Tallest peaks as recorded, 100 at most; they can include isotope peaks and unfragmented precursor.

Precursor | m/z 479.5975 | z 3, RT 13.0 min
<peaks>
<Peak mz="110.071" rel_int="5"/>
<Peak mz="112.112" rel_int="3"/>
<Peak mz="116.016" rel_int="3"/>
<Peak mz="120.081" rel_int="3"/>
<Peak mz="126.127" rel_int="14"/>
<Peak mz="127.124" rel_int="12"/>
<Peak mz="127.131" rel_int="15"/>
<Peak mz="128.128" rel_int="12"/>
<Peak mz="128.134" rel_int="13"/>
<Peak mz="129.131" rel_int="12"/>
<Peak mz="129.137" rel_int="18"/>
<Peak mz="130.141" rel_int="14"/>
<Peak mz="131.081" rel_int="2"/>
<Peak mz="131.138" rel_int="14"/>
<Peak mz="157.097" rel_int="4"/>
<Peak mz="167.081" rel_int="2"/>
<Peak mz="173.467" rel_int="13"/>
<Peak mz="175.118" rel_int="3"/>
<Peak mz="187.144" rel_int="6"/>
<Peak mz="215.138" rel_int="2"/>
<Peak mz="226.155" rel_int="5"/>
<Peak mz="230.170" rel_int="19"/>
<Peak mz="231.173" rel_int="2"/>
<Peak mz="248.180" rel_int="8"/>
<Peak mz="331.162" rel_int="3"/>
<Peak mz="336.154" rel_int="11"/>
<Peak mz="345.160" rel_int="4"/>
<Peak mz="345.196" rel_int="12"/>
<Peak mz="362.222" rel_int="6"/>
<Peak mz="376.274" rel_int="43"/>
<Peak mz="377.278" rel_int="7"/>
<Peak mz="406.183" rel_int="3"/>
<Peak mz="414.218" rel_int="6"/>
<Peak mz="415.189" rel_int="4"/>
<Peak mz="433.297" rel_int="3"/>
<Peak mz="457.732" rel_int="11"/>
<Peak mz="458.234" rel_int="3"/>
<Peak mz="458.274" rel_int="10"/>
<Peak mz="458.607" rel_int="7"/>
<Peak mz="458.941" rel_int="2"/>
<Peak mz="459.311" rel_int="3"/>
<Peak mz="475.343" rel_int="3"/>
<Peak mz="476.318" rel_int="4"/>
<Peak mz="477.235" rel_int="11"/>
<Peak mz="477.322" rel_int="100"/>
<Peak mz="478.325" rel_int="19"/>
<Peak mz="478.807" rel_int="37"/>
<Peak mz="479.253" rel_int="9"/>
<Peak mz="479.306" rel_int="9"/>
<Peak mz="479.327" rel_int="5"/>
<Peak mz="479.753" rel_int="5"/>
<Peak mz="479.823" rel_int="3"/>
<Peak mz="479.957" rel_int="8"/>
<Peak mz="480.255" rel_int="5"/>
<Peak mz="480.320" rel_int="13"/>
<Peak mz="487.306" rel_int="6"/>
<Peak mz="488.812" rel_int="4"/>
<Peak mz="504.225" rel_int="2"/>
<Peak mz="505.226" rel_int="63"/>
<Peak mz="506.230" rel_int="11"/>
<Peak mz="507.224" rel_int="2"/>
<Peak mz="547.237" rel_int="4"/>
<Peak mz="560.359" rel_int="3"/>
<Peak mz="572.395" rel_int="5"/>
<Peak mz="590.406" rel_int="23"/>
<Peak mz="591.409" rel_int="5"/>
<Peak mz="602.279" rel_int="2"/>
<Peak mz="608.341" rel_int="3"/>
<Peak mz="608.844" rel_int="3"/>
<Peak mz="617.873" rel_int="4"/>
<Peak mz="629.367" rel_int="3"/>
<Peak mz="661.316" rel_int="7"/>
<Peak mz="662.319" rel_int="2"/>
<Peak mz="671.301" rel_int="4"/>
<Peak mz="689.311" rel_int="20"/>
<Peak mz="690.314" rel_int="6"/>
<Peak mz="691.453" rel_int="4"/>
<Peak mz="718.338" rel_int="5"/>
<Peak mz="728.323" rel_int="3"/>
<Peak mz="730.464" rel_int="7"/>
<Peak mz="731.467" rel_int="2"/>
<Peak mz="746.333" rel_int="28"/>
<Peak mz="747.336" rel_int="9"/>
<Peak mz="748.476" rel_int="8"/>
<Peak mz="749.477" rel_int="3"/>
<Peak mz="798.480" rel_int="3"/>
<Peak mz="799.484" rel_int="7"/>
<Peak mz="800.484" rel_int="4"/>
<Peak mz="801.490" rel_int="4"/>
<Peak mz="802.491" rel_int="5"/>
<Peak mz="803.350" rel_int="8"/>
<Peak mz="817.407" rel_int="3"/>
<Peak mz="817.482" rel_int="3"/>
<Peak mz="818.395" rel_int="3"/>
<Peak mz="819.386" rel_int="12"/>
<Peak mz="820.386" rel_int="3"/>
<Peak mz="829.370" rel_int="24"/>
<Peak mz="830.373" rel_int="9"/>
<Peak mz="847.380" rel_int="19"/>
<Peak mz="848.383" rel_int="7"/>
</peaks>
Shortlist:
1) [+229.1629]-DC[+57.0215]PSGTLTK[+229.1629] [99%]
Modified residues: a TMT 6/10/11-plex tag on the N-terminus, carbamidomethylation on C2 and a TMT 6/10/11-plex tag on K9
Monoisotopic mass: 1435.7747 Da
Precursor mass error: -2.8 ppm
Share of listed intensity explained: 70%
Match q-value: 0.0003
Protein match: Calcium-binding protein NCS-1 (CTHT_0030160, G0S3P8)
Location: 39-47
Species: Chaetomium thermophilum
Order taken from the database: none
Peak labels:
y2: 477.322
b2: 505.226
y1: 376.274
b5: 746.333
b6-H2O: 829.370
y3: 590.406
b4: 689.311
y2 M+1: 478.325
b6: 847.380
whole tag: 230.170
tag reporter: 129.137
tag reporter: 127.131
tag reporter: 131.138
tag reporter: 126.127
tag reporter: 130.141
tag reporter: 128.134
tag reporter: 128.128
tag reporter: 129.131
tag reporter: 127.124
b1: 345.196
a6: 819.386
b2 M+1: 506.230
a2: 477.235
y7-NH3++: 458.274
b5 M+1: 747.336
b6-H2O M+1: 830.373
y5: 748.476
y5-H2O: 730.464
a4: 661.316
y1 M+1: 377.278
b6 M+1: 848.383
TL-CO internal: 187.144
b4 M+1: 690.314
y3-H2O: 572.395
y3 M+1: 591.409
a5: 718.338
y4: 691.453
b4-H2O: 671.301
a6 M+1: 820.386
b5-H2O: 728.323
y5 M+1: 749.477
y2-H2O: 459.311
b3: 602.279
TL internal: 215.138
a4 M+1: 662.319
whole tag M+1: 231.173
y5-H2O M+1: 731.467

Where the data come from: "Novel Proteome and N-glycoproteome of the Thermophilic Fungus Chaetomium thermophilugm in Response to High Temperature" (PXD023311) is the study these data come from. The biological source of the sample is Thermochaetoides thermophila. Experimental condition: strain: CGMCC 3.17990; material: mycelium; medium: CCM medium; time: 3 days growth; temperature: 30, 50 and 55 °C mixed in one TMT set; fraction: 17. The protein sample was treated with trypsin for digestion. Acquisition details: instrument Q Exactive Plus, fragmentation HCD.